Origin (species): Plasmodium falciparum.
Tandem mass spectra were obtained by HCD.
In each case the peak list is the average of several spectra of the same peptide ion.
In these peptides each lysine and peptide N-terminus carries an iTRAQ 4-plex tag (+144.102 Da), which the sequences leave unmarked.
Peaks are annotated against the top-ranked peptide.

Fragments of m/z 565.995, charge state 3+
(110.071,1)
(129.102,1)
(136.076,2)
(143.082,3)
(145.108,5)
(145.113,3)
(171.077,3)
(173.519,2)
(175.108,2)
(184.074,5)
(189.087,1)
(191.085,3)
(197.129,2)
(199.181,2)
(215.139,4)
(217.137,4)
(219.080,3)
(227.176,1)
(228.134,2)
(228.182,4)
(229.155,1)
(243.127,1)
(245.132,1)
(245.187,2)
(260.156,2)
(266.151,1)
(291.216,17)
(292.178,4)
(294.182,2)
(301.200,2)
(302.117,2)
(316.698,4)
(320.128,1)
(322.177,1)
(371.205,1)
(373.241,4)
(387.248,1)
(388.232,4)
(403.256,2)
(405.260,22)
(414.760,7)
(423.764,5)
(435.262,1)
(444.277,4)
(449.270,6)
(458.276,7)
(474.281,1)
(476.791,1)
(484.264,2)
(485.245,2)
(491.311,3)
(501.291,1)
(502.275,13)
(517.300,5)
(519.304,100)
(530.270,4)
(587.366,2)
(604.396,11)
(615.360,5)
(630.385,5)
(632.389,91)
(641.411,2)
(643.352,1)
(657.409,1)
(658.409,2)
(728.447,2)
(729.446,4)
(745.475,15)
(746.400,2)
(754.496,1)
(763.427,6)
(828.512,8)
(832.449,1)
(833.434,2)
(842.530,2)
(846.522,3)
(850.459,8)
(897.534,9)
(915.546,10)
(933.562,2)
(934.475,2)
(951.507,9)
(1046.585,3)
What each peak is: 291.216 y1 | 260.156 y3^2+ | 316.698 y4^2+ | 763.427 y5 | 850.459 y6 | 951.507 y7 | 292.178 b1 | 405.260 b2 | 519.304 b3 | 632.389 b4 | 745.475 b5 | 846.522 b6 | 933.562 b7 | 388.232 y2-NH3 | 746.400 y5-NH3 | 832.449 y6-H2O | 833.434 y6-NH3 | 934.475 y7-NH3 | 387.248 b2-H2O | 501.291 b3-H2O | 502.275 b3-NH3 | 615.360 b4-NH3 | 728.447 b5-NH3 | 828.512 b6-H2O | 915.546 b7-H2O | 1046.585 b8-H2O | 491.311 a3 | 604.396 a4 | 171.077 internal-TS-H2O | 189.087 internal-TS | 191.085 internal-SM-CO | 197.129 internal-LT-H2O | 199.181 internal-IL-CO | 215.139 internal-LT | 217.137 internal-MI-CO | 219.080 internal-SM | 227.176 internal-IL | 228.134 internal-LN | 245.132 internal-MI | 302.117 internal-TSM-H2O | 320.128 internal-TSM | 145.108 whole tag
Proposed peptide: FLNILTSMINNK 99%
Modified residues: only the fixed ones; Chemical formula: C71[13C]6H130N18[15N]2O20S; Calculated mass: 1694.9633 Da; Intensity explained: 77%; Cleavages seen: 10 of 11; Stretches of unproven order: none